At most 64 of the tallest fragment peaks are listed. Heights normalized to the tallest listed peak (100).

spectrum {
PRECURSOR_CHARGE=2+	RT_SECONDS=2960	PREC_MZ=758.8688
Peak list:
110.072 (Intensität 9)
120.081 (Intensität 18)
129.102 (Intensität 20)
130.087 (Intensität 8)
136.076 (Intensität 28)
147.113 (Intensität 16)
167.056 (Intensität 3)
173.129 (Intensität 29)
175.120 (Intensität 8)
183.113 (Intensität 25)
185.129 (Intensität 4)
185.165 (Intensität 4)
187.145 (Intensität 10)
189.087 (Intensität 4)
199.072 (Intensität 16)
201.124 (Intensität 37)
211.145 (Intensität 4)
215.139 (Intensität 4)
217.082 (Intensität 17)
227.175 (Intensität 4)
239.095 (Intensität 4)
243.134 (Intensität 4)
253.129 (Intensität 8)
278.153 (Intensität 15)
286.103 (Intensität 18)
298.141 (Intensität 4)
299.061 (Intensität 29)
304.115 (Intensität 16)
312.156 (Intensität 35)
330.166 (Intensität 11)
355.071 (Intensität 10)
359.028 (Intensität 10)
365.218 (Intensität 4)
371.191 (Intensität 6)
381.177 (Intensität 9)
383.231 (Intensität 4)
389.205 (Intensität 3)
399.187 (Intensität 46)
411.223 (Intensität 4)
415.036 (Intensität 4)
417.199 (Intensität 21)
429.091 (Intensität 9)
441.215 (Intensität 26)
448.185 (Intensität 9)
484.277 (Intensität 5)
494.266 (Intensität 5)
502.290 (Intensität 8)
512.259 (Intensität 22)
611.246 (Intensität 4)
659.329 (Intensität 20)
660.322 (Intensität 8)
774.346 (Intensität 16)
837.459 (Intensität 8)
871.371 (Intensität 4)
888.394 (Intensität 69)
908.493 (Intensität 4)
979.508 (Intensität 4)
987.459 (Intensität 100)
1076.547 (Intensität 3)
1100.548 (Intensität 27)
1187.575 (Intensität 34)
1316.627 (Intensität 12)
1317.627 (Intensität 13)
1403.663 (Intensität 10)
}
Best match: LSESIVNDFAYMK
Probability correct: 99%
Chemical formula: C68H105N15O22S
Error: -3.2 ppm
Matched intensity: 79%
Cleavages seen: 12 of 12
Protein: Transmembrane emp24 domain-containing protein 10 (TMED10, P49755)
Protein's organism: Homo sapiens
Precursor neutral mass: 1515.723 Da
Order not shown by the fragments: none
Identified fragments: 987.459 y8, 888.394 y7, 399.187 b4-H2O, 201.124 b2, 312.156 b3-H2O, 1187.575 y10, 173.129 a2, 136.076 imm. Y, 1100.548 y9, 441.215 y3, 183.113 b2-H2O, 512.259 y4, 417.199 b4, 659.329 y5, 129.102 y1-H2O, 120.081 imm. F, 286.103 int. SES-H2O, 217.082 int. SE, 774.346 y6, 304.115 int. SES, 199.072 int. SE-H2O, 147.113 y1, 278.153 y2, 1317.627 y11 13C, 1316.627 y11, 330.166 b3, 1403.663 y12, 448.185 int. NDFA, 130.087 y1-NH3, 189.087 int. SE-CO, 871.371 y7-NH3, 1076.547 b10, 389.205 a4

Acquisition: The sample originates from Homo sapiens. The technique used to fragment the peptides was HCD.